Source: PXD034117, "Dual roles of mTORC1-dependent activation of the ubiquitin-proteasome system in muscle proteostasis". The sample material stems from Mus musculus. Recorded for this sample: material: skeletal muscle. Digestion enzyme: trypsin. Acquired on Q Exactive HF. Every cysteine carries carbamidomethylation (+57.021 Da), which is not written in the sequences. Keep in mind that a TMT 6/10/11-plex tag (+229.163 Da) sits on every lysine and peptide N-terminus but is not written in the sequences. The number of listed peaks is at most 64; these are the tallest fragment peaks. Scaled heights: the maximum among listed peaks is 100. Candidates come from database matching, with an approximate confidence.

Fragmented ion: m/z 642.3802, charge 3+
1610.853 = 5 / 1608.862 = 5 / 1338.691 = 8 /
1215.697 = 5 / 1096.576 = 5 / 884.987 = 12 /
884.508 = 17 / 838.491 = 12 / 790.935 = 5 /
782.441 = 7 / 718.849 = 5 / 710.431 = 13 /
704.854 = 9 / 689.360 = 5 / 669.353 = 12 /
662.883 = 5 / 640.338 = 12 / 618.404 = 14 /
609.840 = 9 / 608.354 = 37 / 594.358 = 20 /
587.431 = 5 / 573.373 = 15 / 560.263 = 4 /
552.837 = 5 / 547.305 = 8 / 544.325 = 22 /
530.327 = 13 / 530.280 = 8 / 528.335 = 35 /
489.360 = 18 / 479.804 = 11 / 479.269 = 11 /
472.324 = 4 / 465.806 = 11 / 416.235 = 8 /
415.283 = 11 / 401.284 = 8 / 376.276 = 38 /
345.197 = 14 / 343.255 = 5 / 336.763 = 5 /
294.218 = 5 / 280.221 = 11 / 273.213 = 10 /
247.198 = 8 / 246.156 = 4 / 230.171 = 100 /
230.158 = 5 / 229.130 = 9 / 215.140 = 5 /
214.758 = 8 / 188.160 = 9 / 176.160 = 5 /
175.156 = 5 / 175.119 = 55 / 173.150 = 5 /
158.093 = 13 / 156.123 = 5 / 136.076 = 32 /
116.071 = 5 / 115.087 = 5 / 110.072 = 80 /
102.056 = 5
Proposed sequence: KLEEEQHTLLAR (high)
Modified residues: only the fixed ones
Formula: C79[13C]8H147N21[15N]2O25
Mass error: +2.1 ppm
Bond coverage: 9 of 11
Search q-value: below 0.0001
Source protein: Inhibitor of nuclear factor kappa-B kinase-interacting protein (Ikbip, Q9DBZ1)
Location: 237-248
Precursor neutral mass: 1924.119 Da
Peak annotations: y1 +R (175.119) | y2 +A (246.156) | y4 +LL (472.324) | y5 +T (573.373) | y6 +H (710.431) | y7 +Q (838.491) | y9 +EE (1096.576) | b1 +K (587.431) | b1++ (294.218) | b3++ +LE (415.283) | b4++ +E (479.804) | b5++ +E (544.325) | b6 +Q (1215.697) | b6++ (608.354) | y1-NH3 (158.093) | y2-NH3 (229.130) | immonium E (102.056) | immonium H (110.072) | cleaved tag (230.171)